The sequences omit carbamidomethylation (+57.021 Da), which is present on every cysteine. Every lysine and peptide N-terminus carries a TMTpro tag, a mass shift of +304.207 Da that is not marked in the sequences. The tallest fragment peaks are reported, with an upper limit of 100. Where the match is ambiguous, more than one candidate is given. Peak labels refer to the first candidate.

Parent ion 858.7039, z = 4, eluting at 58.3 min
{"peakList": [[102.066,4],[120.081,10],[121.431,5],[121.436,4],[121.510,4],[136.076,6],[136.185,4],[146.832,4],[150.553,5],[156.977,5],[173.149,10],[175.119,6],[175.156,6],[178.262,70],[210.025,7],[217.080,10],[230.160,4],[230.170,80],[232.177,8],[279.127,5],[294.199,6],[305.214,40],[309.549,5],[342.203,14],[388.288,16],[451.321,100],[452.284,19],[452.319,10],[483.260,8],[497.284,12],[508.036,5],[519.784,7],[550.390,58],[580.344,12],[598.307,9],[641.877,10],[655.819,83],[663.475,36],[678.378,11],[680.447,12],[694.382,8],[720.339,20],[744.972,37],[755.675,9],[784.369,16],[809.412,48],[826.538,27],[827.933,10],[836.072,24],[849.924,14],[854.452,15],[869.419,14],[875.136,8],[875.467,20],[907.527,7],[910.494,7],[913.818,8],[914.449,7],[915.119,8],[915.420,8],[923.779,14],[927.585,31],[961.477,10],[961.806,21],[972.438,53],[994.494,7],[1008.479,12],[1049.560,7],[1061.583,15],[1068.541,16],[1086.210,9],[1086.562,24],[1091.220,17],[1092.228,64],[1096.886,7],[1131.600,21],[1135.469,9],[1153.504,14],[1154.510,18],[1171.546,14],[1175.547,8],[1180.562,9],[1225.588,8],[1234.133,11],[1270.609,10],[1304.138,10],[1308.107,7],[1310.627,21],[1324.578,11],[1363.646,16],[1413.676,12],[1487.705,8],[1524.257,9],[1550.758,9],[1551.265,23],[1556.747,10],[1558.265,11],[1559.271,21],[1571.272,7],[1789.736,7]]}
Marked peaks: Imm-F at 120.081; Imm-Y at 136.076; tag ion at 305.214; y1 at 451.321; b1 at 452.284; b5++ at 483.260; y2 at 550.390; b2 at 580.344; b7++ at 598.307; b8++ at 655.819; y3 at 663.475; y6++ at 680.447; b3 at 694.382; b9++ at 720.339; y7++ at 744.972; b10++ at 784.369; b4 at 809.412; y4 at 826.538; p-NH3++++ at 854.452; b16+++ at 869.419; y16+++ at 875.136; y16+++ M+1 at 875.467; b17+++ at 923.779; y5 at 927.585; b18+++ at 961.477; b18+++ M+1 at 961.806; b13++ at 972.438; b19+++ at 994.494; y12++ at 1061.583; y15++ at 1234.133; b8 at 1310.627
Leading candidate: FQNDRTEDEQFNDEKTYLVK
Confidence: 0.99
Other candidates: n/a
Chemical formula: C133[13C]21H238N32[15N]6O49
Calculated mass: 3430.7826 Da
Matched intensity: 48%
Backbone bonds with an ion: 16 of 19
Organism: Mus musculus
Neutral mass: 3430.786 Da
Order not fixed by the main ion series: T6-E7, F11-D13

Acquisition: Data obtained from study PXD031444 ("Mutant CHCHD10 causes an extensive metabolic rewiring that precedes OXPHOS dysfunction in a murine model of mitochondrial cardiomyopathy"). In terms of species, the sample is from Mus musculus. Sample conditions: material: heart. Proteins were cut into peptides with trypsin. Precursors were fragmented using HCD; instrument: Orbitrap Fusion Lumos.